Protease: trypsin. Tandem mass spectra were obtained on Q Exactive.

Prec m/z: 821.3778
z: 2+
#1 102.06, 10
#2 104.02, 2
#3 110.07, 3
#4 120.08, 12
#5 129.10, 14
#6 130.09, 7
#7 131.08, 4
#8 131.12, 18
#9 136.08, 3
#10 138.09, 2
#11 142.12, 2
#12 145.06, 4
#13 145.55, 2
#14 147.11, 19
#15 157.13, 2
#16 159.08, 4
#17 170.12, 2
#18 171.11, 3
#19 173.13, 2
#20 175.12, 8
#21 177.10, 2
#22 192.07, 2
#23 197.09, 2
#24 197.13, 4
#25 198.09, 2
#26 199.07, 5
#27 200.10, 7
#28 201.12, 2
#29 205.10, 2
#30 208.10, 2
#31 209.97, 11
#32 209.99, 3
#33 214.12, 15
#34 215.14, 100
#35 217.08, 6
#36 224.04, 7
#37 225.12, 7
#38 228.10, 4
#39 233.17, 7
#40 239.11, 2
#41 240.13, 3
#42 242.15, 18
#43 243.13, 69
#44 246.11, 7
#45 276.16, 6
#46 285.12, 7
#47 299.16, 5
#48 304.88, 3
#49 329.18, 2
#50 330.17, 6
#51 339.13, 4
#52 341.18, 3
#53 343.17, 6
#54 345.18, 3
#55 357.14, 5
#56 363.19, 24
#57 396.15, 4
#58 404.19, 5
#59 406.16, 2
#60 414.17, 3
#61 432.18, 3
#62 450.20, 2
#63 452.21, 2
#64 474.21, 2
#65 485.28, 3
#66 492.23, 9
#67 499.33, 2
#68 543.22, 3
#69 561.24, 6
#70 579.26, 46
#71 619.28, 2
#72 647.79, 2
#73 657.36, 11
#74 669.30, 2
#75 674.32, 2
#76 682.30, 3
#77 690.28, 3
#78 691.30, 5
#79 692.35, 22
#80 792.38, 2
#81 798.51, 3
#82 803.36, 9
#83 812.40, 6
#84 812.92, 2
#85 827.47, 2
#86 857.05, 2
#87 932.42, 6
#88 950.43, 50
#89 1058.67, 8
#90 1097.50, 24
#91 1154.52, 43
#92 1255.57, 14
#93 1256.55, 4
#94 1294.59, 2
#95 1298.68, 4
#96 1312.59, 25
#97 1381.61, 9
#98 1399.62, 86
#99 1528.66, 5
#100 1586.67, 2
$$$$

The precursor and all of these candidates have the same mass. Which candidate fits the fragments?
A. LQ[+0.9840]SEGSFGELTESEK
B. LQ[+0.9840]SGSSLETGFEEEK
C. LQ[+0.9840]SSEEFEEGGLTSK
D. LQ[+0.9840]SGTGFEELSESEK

LQ[+0.9840]SGTGFEELSESEK (D).

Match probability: 0.98
Annotation: 102.06 = imm(E) | 120.08 = imm(F) | 129.10 = y1-18 | 130.09 = y1-17 | 131.08 = int. GT-28 | 145.06 = int. SG | 147.11 = y1 | 159.08 = int. GT | 173.13 = int. LS-28 | 177.10 = int. GF-28 | 199.07 = int. Q[+0.9840]S-18 | 201.12 = int. LS | 205.10 = int. GF | 215.14 = a2 | 217.08 = int. Q[+0.9840]S | 225.12 = b2-18 | 228.10 = int. SGT-18 | 243.13 = b2 | 246.11 = int. SGT | 276.16 = y2 | 330.17 = b3 | 345.18 = y3-18 | 363.19 = y3 | 406.16 = int. FEE | 492.23 = y4 | 579.26 = y5 | 619.28 = y11-18^2 | 647.79 = y12-18^2 | 691.30 = y13-18^2 | 692.35 = y6 | 803.36 = b8-18 | 950.43 = y8 | 1097.50 = y9 | 1154.52 = y10 | 1255.57 = y11 | 1294.59 = y12-18 | 1312.59 = y12 | 1381.61 = y13-18 | 1399.62 = y13 | 1528.66 = y14